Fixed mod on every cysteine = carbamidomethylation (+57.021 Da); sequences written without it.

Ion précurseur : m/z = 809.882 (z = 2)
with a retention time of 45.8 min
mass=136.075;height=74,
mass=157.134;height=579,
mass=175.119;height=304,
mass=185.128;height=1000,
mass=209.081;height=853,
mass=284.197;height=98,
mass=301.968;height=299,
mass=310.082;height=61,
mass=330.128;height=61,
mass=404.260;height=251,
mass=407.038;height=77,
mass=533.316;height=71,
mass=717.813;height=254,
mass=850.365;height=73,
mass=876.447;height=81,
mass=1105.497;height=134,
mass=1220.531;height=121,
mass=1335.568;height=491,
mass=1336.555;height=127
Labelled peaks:
  175.119 y1
  404.260 y3
  876.447 y7
  1105.497 y9
  1220.531 y10
  1335.568 y11
  717.813 y12^2
  185.128 b2
  284.197 b3
  157.134 a2
  330.128 int. VDD
Candidate peptides:
  ALVDDNDDDLETKR 99%
Mods: none; Molecular formula: C65H107N19O29; Calculated monoisotopic mass: 1617.7482 Da; Bonds covered: 7 of 13; Residues the ladder does not order: A1-L2, N6-D7, D8-E11, T12-K13

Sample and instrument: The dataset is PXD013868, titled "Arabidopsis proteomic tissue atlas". Species: Arabidopsis thaliana. Proteins were proteolysed with trypsin. Acquisition details: instrument Q Exactive HF, fragmentation HCD.